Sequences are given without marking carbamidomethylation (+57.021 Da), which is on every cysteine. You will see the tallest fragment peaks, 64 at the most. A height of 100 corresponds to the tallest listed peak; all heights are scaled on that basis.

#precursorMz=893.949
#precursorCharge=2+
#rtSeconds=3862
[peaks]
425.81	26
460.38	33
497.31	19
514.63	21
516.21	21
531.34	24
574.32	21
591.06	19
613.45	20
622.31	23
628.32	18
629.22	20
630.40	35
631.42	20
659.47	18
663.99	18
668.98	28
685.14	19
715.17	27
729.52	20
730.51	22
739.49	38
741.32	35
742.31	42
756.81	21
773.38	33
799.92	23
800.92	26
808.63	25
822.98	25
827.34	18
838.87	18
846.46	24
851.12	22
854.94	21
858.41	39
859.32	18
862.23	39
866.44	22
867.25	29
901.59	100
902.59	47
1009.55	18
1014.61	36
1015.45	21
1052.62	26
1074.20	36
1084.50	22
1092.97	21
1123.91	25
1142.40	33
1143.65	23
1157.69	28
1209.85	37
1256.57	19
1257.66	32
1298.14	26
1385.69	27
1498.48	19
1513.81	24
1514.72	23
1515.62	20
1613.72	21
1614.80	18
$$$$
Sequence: GDMVNQQIGDVVAWVR
ID confidence: 0.99
Mods: none; Formula: C77H123N23O24S; Intensity explained: 33%; Cleavages seen: 9 of 15; Organism: Trypanosoma cruzi
Peaks accounted for: y8 (901.59); y8 M+1 (902.59); y13^2+ (742.31); y9 (1014.61); y5 (630.40); y10 (1142.40); y3 (460.38); b7 (773.38); b11 (1157.69); b14 (1513.81); y4 (531.34); b14 M+1 (1514.72); y9 M+1 (1015.45); y5-NH3 (613.45); y6 (729.52); b12 (1256.57); b6-NH3 (628.32)

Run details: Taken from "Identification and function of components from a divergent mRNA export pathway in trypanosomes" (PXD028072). The sample derives from Trypanosoma cruzi Dm28c. Experimental condition: strain: Dm28c; genotype: wild type. Digest: trypsin. Instrument of acquisition: LTQ Orbitrap XL ETD. Fragment tolerance: 0.5 m/z.